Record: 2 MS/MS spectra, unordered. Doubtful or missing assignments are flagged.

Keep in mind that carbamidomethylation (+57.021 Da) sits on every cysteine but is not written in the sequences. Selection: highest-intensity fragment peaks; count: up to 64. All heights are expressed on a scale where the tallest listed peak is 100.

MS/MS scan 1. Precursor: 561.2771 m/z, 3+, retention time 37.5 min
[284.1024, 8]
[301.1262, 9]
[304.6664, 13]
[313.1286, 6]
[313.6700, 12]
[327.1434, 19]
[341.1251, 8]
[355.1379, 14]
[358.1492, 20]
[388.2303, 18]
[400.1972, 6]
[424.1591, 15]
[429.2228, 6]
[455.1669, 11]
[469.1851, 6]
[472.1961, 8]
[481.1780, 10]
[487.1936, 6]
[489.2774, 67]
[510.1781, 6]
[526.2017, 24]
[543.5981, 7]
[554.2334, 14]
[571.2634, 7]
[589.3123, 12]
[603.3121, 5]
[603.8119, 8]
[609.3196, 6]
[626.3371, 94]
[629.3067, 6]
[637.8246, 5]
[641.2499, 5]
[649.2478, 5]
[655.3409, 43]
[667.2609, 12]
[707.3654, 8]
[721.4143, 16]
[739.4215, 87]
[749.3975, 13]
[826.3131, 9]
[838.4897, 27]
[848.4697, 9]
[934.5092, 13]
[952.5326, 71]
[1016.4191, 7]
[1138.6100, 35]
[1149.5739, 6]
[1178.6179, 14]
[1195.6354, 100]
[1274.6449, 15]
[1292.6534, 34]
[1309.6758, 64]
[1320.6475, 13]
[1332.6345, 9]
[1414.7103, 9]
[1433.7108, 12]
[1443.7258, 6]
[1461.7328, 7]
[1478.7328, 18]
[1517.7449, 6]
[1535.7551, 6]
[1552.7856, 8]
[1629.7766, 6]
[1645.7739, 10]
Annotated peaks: 304.6664 y6-H2O 2+, 313.6700 y6 2+, 355.1379 b3-H2O, 358.1492 internal GWN, 388.2303 y4, 400.1972 internal WNV, 469.1851 b4-H2O, 472.1961 internal NGWN, 487.1936 b4, 489.2774 y5, 526.2017 b5-H2O, 589.3123 y11-H2O 2+, 626.3371 y6, 655.3409 y12 2+, 721.4143 y7-H2O, 739.4215 y7, 838.4897 y8, 952.5326 y9, 1138.6100 y10, 1195.6354 y11, 1292.6534 y12-NH3, 1309.6758 y12, 1478.7328 y13-NH3, 1535.7551 y14-NH3, 1552.7856 y14
Candidate: EGWNGWNVLHTAAAR
Conf.: 99%
Modified residues: none
Backbone bonds with an ion: 10 of 14
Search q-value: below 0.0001
Source protein: NADH-quinone oxidoreductase (nuoG, A0A0H3C8S6)
Order not fixed by the main ion series: G2-W3, A12-R15

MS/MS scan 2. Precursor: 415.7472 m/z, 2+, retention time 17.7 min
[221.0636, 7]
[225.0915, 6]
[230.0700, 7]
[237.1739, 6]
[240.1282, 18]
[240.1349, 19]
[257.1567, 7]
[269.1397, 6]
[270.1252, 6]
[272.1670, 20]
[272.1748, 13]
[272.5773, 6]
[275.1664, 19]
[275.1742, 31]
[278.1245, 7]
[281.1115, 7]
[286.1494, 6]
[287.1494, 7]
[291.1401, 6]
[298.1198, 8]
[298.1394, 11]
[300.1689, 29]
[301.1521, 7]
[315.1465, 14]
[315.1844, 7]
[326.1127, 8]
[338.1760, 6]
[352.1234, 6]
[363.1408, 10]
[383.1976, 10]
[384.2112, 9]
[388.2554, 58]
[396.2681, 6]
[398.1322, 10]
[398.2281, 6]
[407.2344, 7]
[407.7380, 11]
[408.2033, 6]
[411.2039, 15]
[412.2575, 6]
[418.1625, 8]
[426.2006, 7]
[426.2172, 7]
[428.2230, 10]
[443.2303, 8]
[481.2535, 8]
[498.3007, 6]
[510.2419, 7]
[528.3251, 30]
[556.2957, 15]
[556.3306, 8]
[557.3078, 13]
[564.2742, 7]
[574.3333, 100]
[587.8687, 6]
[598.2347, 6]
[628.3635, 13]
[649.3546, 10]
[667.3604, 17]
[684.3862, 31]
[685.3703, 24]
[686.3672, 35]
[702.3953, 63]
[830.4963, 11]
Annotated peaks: 240.1349 b2-NH3, 257.1567 b2, 272.1748 internal WL-CO, 275.1742 y3, 287.1494 internal QW-CO, 300.1689 internal WL, 315.1465 internal QW, 388.2554 y4, 407.2344 precursor-NH3 2+, 426.2172 b3-NH3, 556.3306 b4, 557.3078 y5-NH3, 574.3333 y5, 667.3604 b6-NH3, 684.3862 b6, 685.3703 y6-NH3, 702.3953 y6, 830.4963 precursor
Candidate: KQWLAGK
Conf.: 50%
Other candidates: KQWIAGK (confidence 50%)
I/L variants: identical fragment masses.

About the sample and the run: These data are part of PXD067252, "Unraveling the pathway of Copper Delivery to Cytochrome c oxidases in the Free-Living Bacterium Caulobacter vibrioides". The sample material stems from Caulobacter vibrioides NA1000. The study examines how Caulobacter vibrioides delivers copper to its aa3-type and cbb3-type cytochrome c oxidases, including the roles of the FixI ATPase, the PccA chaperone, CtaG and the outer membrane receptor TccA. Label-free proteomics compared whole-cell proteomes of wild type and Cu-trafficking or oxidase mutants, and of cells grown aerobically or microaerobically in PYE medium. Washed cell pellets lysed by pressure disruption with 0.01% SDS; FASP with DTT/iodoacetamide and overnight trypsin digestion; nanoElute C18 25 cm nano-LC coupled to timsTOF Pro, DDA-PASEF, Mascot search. Sample details: strain: NA1000; material: whole cells. Protease for the digest: trypsin. The peptides were measured on timsTOF Pro.